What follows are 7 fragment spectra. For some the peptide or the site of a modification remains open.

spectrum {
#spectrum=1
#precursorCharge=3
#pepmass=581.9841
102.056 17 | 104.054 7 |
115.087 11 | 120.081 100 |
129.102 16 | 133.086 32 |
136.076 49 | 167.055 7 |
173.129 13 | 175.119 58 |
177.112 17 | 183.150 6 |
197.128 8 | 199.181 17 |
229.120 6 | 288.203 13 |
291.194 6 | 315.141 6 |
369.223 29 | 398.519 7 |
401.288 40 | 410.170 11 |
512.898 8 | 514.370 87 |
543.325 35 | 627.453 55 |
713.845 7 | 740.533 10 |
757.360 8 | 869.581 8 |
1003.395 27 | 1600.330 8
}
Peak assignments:
m/z 175.12: y1+
m/z 288.20: y2+
m/z 401.29: y3+
m/z 514.37: y4+
m/z 627.45: y5+
m/z 740.53: y6+
m/z 869.58: y7+
m/z 1003.40: b10+
m/z 102.06: imm. E
m/z 104.05: imm. M
Candidates:
#1 APAGSTMEEELLLLLR isolated at M+1 - 0.90
Explained intensity: 44%; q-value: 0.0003

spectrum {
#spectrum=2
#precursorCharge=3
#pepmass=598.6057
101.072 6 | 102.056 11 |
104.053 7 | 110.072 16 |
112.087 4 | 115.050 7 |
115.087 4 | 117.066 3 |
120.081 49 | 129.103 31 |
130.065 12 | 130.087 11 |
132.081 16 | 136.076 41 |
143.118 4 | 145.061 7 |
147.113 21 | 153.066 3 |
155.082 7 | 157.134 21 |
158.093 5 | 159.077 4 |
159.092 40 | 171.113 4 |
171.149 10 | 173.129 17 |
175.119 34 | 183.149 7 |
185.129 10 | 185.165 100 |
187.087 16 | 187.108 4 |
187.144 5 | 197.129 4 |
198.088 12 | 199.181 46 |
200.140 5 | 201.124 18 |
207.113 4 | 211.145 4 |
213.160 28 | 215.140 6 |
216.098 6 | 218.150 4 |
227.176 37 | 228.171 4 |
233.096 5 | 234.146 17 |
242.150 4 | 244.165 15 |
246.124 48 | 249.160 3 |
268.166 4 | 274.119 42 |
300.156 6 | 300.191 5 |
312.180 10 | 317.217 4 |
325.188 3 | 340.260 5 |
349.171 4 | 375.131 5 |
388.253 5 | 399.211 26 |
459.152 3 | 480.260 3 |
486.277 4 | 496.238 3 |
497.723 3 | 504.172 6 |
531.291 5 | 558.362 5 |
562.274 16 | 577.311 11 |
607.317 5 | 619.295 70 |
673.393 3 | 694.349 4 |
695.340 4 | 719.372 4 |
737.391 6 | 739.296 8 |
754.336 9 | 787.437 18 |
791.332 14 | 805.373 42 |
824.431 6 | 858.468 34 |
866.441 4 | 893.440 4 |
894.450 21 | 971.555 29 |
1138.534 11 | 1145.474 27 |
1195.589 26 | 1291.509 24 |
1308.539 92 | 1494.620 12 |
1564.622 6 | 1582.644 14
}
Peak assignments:
m/z 175.12: y1+
m/z 312.18: y2+
m/z 399.21: y3+
m/z 562.27: y4+
m/z 619.30: y5+
m/z 805.37: y6+
m/z 1145.47: y9+
m/z 1308.54: y10+
m/z 1494.62: y11+
m/z 791.33: y12++
m/z 213.16: b2+
m/z 300.19: b3+
m/z 486.28: b4+
m/z 158.09: y1-NH3+
m/z 1291.51: y10-NH3+
m/z 739.30: y11-NH3++
m/z 1564.62: y12-NH3+
m/z 185.17: a2+
m/z 187.11: VS internal
m/z 246.12: SW-CO internal
m/z 274.12: SW internal
m/z 375.13: YD[Dehydrated]N internal
m/z 504.17: YD[Dehydrated]NE internal
m/z 102.06: imm. E
m/z 110.07: imm. H
m/z 112.09: imm. R-NH3
m/z 136.08: imm. Y
m/z 159.09: imm. W
Candidates:
#1 IVSWYD[Dehydrated]NEWGYSHR - 0.85
#2 other - 0.15
Mass error: -0.3 ppm; Explained intensity: 50%; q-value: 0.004

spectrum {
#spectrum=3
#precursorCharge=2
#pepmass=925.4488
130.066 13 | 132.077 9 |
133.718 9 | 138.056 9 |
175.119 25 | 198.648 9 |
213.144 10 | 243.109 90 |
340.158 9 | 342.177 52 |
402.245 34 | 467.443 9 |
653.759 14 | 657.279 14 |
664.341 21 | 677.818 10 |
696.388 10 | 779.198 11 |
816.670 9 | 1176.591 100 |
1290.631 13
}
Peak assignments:
m/z 175.12: y1+
m/z 402.25: y3+
m/z 664.34: y5+
m/z 1176.59: y10+
m/z 1290.63: y11+
m/z 243.11: b2+
m/z 342.18: b3+
Candidates:
#1 NQVAM[Oxidation]NPTNTVFDAK[Formyl]R - 0.40
#2 other - 0.60

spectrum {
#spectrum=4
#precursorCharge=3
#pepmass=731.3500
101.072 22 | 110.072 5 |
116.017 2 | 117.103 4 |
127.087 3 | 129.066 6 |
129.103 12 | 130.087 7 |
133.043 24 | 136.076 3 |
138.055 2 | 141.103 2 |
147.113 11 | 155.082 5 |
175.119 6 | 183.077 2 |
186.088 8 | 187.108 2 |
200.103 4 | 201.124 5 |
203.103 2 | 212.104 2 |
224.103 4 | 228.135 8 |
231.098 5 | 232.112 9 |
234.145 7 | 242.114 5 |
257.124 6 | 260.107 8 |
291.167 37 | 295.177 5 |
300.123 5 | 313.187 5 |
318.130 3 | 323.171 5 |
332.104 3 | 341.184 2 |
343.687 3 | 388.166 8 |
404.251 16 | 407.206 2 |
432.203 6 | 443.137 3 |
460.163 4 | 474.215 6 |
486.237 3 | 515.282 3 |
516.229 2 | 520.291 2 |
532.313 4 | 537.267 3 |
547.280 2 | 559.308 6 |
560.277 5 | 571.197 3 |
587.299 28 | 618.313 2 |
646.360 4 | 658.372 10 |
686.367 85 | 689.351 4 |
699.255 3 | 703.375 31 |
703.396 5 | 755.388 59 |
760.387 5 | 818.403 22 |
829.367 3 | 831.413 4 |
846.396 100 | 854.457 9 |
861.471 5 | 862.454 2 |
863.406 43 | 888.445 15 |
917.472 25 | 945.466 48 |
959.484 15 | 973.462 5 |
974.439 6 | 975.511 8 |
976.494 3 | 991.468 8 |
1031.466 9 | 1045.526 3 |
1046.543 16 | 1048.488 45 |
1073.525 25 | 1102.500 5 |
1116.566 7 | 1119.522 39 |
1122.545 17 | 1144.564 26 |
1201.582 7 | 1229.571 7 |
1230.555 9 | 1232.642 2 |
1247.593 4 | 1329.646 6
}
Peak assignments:
m/z 147.11: y1+
m/z 234.15: y2+
m/z 291.17: y3+
m/z 404.25: y4+
m/z 532.31: y5+
m/z 646.36: y6+
m/z 703.38: y7+
m/z 863.41: y8+
m/z 432.20: y8++
m/z 991.47: y9+
m/z 1048.49: y10+
m/z 1119.52: y11+
m/z 1247.59: y12+
m/z 474.22: b3+
m/z 587.30: b4+
m/z 686.37: b5+
m/z 343.69: b5++
m/z 846.40: b6+
m/z 945.47: b7+
m/z 1073.53: b8+
m/z 537.27: b8++
m/z 1144.56: b9+
m/z 1201.58: b10+
m/z 1329.65: b11+
m/z 129.10: y1-H2O+
m/z 130.09: y1-NH3+
m/z 515.28: y5-NH3+
m/z 973.46: y9-H2O+
m/z 974.44: y9-NH3+
m/z 1031.47: y10-NH3+
m/z 516.23: y10-NH3++
m/z 1102.50: y11-NH3+
m/z 1229.57: y12-H2O+
m/z 1230.56: y12-NH3+
m/z 829.37: b6-NH3+
m/z 559.31: a4+
m/z 658.37: a5+
m/z 818.40: a6+
m/z 917.47: a7+
m/z 1045.53: a8+
m/z 1116.57: a9+
m/z 129.07: AG internal
m/z 186.09: GQ internal
m/z 200.10: QA internal
m/z 228.14: VQ internal
m/z 232.11: VC[Carbamidomethyl]-CO internal
m/z 257.12: QAG internal
m/z 260.11: VC[Carbamidomethyl] internal
m/z 332.10: C[Carbamidomethyl]GN internal
m/z 388.17: C[Carbamidomethyl]VQ internal
m/z 460.16: QC[Carbamidomethyl]GN internal
m/z 101.07: imm. Q
m/z 133.04: imm. C(cam)
Candidates:
#1 [Carbamidomethyl]-MREIVC[Carbamidomethyl]VQAGQC[Carbamidomethyl]GNQIGSK - 0.25
#2 M[Carbamidomethyl]REIVC[Carbamidomethyl]VQAGQC[Carbamidomethyl]GNQIGSK - 0.25
#3 MRE[Carbamidomethyl]IVC[Carbamidomethyl]VQAGQC[Carbamidomethyl]GNQIGSK - 0.20
#4 other - 0.30
The site of the modification is ambiguous.

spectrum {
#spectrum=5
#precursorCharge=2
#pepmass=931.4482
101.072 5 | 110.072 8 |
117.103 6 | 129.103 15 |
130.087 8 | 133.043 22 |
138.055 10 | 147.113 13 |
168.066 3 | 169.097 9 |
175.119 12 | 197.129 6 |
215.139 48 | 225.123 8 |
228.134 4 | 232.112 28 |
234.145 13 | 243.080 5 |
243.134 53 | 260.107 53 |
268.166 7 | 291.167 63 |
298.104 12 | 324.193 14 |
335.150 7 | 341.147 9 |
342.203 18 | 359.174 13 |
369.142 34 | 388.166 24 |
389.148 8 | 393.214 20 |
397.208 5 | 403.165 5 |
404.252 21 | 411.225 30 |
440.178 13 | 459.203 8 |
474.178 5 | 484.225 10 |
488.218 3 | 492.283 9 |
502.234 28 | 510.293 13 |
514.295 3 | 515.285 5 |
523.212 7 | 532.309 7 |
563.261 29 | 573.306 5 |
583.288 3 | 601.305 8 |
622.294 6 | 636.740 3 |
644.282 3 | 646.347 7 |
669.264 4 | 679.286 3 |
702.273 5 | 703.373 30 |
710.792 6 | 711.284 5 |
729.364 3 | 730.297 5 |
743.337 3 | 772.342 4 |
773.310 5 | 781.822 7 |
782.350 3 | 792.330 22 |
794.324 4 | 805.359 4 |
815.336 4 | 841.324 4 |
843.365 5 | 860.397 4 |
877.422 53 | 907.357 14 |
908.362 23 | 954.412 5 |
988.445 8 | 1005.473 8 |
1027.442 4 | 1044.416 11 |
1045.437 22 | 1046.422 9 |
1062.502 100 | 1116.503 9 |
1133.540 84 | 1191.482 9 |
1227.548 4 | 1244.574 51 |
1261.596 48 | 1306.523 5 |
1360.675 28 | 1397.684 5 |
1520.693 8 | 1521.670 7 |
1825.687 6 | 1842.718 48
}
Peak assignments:
m/z 147.11: y1+
m/z 234.15: y2+
m/z 291.17: y3+
m/z 404.25: y4+
m/z 532.31: y5+
m/z 646.35: y6+
m/z 703.37: y7+
m/z 877.42: y8+
m/z 1005.47: y9+
m/z 1062.50: y10+
m/z 1133.54: y11+
m/z 1261.60: y12+
m/z 1360.68: y13+
m/z 1520.69: y14+
m/z 243.13: b2+
m/z 342.20: b3+
m/z 502.23: b4+
m/z 601.31: b5+
m/z 729.36: b6+
m/z 129.10: y1-H2O+
m/z 130.09: y1-NH3+
m/z 514.30: y5-H2O+
m/z 515.29: y5-NH3+
m/z 860.40: y8-NH3+
m/z 988.45: y9-NH3+
m/z 1116.50: y11-NH3+
m/z 1244.57: y12-NH3+
m/z 622.29: y12-H2O++
m/z 225.12: b2-H2O+
m/z 324.19: b3-H2O+
m/z 484.23: b4-H2O+
m/z 583.29: b5-H2O+
m/z 215.14: a2+
m/z 573.31: a5+
m/z 228.13: VQ internal
m/z 232.11: VC[Carbamidomethyl]-CO internal
m/z 260.11: VC[Carbamidomethyl] internal
m/z 359.17: VC[Carbamidomethyl]V internal
m/z 388.17: C[Carbamidomethyl]VQ internal
m/z 459.20: C[Carbamidomethyl]VQA internal
m/z 474.18: QC[Propionamide]GN internal
m/z 101.07: imm. Q
m/z 133.04: imm. C(cam)
Candidates:
#1 EIVC[Carbamidomethyl]VQAGQC[Propionamide]GNQIGSK - 0.90
Mass error: -0.2 ppm; Explained intensity: 64%; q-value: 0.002

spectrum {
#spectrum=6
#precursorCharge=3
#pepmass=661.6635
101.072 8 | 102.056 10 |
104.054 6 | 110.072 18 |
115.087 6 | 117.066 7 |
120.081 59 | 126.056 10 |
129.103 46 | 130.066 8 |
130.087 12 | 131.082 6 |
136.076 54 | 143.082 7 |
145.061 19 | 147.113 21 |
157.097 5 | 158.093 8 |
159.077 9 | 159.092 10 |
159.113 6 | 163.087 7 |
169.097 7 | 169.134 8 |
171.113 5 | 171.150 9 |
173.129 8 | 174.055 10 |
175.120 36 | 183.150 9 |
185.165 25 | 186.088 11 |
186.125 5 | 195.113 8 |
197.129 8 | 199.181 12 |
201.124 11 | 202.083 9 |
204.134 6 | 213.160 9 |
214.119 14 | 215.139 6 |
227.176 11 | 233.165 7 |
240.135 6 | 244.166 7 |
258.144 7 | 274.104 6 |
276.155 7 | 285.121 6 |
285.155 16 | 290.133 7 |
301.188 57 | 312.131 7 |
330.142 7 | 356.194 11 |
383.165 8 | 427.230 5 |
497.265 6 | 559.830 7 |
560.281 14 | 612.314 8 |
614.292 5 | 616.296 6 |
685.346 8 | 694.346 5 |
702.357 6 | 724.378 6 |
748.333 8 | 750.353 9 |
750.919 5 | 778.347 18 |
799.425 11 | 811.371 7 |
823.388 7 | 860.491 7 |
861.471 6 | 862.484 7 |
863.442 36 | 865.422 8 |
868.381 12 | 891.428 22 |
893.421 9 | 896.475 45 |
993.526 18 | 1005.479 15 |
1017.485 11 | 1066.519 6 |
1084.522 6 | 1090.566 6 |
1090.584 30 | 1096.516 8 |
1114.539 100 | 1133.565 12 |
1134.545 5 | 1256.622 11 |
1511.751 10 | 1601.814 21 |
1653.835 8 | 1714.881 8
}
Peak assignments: -
Candidates: no confident match

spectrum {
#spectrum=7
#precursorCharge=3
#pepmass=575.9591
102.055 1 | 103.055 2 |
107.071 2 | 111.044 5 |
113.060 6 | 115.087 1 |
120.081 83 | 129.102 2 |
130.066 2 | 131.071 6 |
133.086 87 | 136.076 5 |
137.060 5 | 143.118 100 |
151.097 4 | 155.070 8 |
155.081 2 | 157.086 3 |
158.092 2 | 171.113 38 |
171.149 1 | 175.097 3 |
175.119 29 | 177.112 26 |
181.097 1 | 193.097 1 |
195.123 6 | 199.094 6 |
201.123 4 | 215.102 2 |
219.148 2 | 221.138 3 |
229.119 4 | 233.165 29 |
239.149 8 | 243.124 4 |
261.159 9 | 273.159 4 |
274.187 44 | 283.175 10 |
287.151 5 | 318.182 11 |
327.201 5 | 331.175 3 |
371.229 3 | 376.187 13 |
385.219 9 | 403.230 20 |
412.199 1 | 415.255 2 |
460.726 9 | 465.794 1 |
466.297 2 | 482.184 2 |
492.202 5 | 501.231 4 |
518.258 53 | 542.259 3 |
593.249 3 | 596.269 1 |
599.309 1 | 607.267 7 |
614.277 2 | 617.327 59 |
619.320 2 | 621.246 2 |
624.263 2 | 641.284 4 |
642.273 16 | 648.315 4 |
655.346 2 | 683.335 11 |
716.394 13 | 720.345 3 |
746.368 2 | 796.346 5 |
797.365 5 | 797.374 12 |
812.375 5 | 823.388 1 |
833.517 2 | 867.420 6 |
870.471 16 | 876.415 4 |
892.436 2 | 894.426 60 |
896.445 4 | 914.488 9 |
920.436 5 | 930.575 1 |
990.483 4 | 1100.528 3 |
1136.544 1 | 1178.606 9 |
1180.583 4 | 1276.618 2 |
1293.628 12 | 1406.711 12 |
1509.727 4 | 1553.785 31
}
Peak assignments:
m/z 175.12: y1+
m/z 274.19: y2+
m/z 403.23: y3+
m/z 518.26: y4+
m/z 617.33: y5+
m/z 716.39: y6+
m/z 914.49: y8+
m/z 1180.58: y10+
m/z 171.11: b2+
m/z 318.18: b3+
m/z 812.38: b7+
m/z 158.09: y1-NH3+
m/z 385.22: y3-H2O+
m/z 501.23: y4-NH3+
m/z 599.31: y5-H2O+
m/z 143.12: a2+
m/z 201.12: TV internal
m/z 215.10: VD internal
m/z 229.12: LD internal
m/z 233.17: FL-CO internal
m/z 261.16: FL internal
m/z 376.19: FLD internal
m/z 102.06: imm. E
m/z 120.08: imm. F
Candidates:
#1 AVFLDLEPTVVDEVR with an aluminium ion in place of three protons (+23.958 Da) (unlocalised) - 0.90

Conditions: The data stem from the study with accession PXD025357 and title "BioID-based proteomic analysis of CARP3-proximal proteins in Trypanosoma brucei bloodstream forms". The sample was obtained from Trypanosoma brucei. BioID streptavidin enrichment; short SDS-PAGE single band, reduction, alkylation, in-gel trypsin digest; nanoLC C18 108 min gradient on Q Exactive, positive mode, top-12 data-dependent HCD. Proteins were proteolysed with trypsin. Instrument used: Q Exactive. Peaks come from MaxQuant's processed lists, in which most multiply charged fragments are given as 1+.